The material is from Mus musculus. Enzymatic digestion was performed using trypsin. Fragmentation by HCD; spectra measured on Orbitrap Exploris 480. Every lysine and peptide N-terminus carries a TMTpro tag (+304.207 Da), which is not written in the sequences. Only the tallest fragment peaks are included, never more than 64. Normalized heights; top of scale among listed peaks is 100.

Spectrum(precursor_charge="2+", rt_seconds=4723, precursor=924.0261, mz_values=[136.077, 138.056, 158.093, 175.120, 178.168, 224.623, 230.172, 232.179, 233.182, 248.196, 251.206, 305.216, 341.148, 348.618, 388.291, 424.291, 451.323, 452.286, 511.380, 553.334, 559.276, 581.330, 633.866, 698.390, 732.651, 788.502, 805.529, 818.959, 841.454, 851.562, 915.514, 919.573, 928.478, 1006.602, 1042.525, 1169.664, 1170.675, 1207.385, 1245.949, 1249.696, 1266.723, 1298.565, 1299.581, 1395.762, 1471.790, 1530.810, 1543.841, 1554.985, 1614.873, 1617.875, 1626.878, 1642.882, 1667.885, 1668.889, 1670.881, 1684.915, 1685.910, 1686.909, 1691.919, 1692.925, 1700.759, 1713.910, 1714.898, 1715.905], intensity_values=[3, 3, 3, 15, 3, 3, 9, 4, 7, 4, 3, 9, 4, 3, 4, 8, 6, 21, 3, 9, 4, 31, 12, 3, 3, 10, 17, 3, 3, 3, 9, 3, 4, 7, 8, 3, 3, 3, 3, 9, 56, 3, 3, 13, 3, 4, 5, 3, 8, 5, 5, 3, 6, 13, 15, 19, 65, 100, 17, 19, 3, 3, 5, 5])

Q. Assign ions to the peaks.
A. 175.120 -> y1; 805.529 -> y4; 919.573 -> y5; 1006.602 -> y6; 1169.664 -> y7; 1266.723 -> y8; 633.866 -> y8++; 1395.762 -> y9; 698.390 -> y9++; 452.286 -> b1; 581.330 -> b2; 841.454 -> b4; 928.478 -> b5; 1042.525 -> b6; 158.093 -> y1-NH3; 788.502 -> y4-NH3; 1249.696 -> y8-NH3; 424.291 -> a1; 553.334 -> a2; 915.514 -> parent-NH3++; 136.077 -> Y immonium; 305.216 -> intact tag; 1170.675 -> y7 13C

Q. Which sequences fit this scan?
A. FEPYSNPTKR
Probability correct: 99%

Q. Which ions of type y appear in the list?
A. y1, y4, y5, y6, y7, y8 and y9.